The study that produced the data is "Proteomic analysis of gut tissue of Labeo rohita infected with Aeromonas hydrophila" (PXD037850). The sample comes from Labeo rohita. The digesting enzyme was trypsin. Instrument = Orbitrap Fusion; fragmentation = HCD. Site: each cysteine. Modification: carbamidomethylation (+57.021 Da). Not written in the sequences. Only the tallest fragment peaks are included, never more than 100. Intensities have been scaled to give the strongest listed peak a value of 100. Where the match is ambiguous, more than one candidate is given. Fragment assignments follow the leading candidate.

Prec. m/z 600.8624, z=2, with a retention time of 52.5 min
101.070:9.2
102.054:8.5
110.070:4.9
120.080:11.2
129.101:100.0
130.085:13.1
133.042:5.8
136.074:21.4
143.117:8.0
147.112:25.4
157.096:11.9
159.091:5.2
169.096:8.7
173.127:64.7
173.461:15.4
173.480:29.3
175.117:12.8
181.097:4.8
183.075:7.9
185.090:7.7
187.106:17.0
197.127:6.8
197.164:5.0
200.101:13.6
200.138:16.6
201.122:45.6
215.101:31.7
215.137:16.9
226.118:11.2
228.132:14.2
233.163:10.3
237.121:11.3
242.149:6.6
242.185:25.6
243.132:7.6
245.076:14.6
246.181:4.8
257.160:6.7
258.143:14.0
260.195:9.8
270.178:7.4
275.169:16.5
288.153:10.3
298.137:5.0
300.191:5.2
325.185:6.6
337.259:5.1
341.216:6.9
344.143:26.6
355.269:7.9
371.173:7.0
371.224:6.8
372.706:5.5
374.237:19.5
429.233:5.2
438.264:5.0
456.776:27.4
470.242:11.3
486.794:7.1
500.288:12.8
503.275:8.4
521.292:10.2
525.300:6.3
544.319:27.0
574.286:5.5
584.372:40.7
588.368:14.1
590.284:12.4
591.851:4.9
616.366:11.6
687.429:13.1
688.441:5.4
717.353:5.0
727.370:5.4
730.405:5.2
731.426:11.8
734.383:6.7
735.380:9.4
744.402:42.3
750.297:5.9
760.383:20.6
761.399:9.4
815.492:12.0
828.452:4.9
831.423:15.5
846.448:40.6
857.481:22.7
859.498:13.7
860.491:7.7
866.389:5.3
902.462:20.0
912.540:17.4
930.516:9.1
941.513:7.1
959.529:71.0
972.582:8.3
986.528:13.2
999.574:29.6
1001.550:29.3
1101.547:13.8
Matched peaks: 147.112 y1 +K, 246.181 y2 +V, 374.237 y4 +GA, 503.275 y5 +E, 616.366 y6 +L, 846.448 y8 +TE, 959.529 y9 +L, 544.319 y10++ +K, 242.185 b2 +LK, 355.269 b3 +L, 129.101 y1-H2O, 130.085 y1-NH3, 300.191 y3-NH3, 828.452 y8-H2O, 941.513 y9-H2O, 337.259 b3-H2O, 341.216 b6-NH3++, 591.851 prec-H2O++, 102.054 imm(E)
Best candidate: LKLTELEGAVK
Probability correct: 99%
Modified residues: none
Formula: C54H97N13O17
Precursor error: -1.9 ppm
Intensity explained: 27%
Backbone bonds with an ion: 8 of 10
Measured neutral mass: 1199.710 Da
Residues the ladder does not order: T4-E5, G8-A9
Looks chimeric with: TVSPQVSLLQK [z=2] - 201.122 b2, 275.169 y2, 288.153 b3, 588.368 y5, 815.492 y7, 912.540 y8, 999.574 y9